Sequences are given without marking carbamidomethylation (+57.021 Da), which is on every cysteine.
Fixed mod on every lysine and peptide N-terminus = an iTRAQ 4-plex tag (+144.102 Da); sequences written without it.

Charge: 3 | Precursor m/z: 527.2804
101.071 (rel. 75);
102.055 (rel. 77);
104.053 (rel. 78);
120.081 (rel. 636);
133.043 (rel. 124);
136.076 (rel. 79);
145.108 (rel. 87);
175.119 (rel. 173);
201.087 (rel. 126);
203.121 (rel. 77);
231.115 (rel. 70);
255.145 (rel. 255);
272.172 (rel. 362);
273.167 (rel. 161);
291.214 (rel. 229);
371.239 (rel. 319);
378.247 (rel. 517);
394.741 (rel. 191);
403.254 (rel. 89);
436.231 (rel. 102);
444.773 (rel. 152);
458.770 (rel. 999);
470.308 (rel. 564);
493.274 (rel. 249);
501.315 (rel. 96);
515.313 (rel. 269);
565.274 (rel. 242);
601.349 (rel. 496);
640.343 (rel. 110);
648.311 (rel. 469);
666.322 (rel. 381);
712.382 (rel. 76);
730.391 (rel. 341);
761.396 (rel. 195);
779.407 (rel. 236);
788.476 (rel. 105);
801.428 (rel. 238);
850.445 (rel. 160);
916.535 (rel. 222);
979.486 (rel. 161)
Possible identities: {"QYETLAEMVVPR": 0.99}
Molecular formula: C67[13C]3H114N17[15N]O21S
Theoretical neutral mass: 1578.8198 Da
Intensity explained: 58%
Cleavages seen: 11 of 11
Protein match: V-type proton ATPase subunit C 1 (Atp6v1c1, Q9Z1G3)
Protein positions: 200-211
Species: Mus musculus
Assignments:
101.071 (rel. 75) = imm(Q);
102.055 (rel. 77) = imm(E);
104.053 (rel. 78) = imm(M);
120.081 (rel. 636) = ?;
133.043 (rel. 124) = ?;
136.076 (rel. 79) = imm(Y);
145.108 (rel. 87) = whole tag;
175.119 (rel. 173) = y1;
201.087 (rel. 126) = AE internal;
203.121 (rel. 77) = MV-CO internal;
231.115 (rel. 70) = MV internal;
255.145 (rel. 255) = y2-NH3;
272.172 (rel. 362) = y2;
273.167 (rel. 161) = b1;
291.214 (rel. 229) = ?;
371.239 (rel. 319) = y3;
378.247 (rel. 517) = ?;
394.741 (rel. 191) = ?;
403.254 (rel. 89) = ?;
436.231 (rel. 102) = b2;
444.773 (rel. 152) = ?;
458.770 (rel. 999) = ?;
470.308 (rel. 564) = y4;
493.274 (rel. 249) = ?;
501.315 (rel. 96) = ?;
515.313 (rel. 269) = ?;
565.274 (rel. 242) = b3;
601.349 (rel. 496) = y5;
640.343 (rel. 110) = ?;
648.311 (rel. 469) = b4-H2O;
666.322 (rel. 381) = b4;
712.382 (rel. 76) = y6-H2O;
730.391 (rel. 341) = y6;
761.396 (rel. 195) = b5-H2O;
779.407 (rel. 236) = b5;
788.476 (rel. 105) = ?;
801.428 (rel. 238) = y7;
850.445 (rel. 160) = b6;
916.535 (rel. 222) = ?;
979.486 (rel. 161) = b7

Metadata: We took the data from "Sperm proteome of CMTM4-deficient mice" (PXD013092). The specimen is from Mus musculus. Experimental condition: material: sperm; itraq mix: Cmtm4 knockout and wild type. Cleavage enzyme: trypsin. Instrument: Q Exactive.